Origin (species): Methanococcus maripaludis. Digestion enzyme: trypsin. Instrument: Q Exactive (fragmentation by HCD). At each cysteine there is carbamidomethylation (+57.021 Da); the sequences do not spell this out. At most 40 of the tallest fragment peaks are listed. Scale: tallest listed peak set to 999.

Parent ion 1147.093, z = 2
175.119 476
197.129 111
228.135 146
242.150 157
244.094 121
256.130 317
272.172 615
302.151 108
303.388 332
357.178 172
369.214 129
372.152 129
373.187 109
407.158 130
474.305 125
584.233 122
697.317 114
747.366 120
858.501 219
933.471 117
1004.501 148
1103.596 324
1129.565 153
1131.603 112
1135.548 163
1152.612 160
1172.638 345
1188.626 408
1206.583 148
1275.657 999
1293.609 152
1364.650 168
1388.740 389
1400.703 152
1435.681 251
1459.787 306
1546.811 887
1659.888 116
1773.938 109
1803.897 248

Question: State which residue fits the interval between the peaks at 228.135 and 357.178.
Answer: The gap equals 129.043 and corresponds to glutamate (E), which has a residue mass of 129.043.

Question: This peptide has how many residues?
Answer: 22 residues.

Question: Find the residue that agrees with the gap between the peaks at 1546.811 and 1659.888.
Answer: Observed difference: 113.077. Matching residue: leucine or isoleucine (L/I). Residue mass: 113.084.

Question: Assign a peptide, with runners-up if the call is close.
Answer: {"LNEYNISAISGGTDAIAEVTVR": "very strong, 99%"}

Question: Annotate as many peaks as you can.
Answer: 175.12 [y1], 474.31 [y4], 858.50 [y8], 1131.60 [y11], 1188.63 [y12], 1275.66 [y13], 1388.74 [y14], 1459.79 [y15], 1546.81 [y16], 1659.89 [y17], 1773.94 [y18], 228.14 [b2], 357.18 [b3], 747.37 [b6], 1435.68 [b14], 244.09 [internal NE], 407.16 [internal NEY]

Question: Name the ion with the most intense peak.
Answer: The signal at m/z 1275.657 corresponds to y13, namely the last 13 residues (SGGTDAIAEVTVR), charge 1+.

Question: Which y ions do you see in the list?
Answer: y1, y4, y8, y11, y12, y13, y14, y15, y16, y17 and y18.

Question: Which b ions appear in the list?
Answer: b2, b3, b6 and b14.

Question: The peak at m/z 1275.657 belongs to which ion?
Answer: Peak at m/z 1275.657, assigned y13: the last 13 residues (SGGTDAIAEVTVR), charge 1+.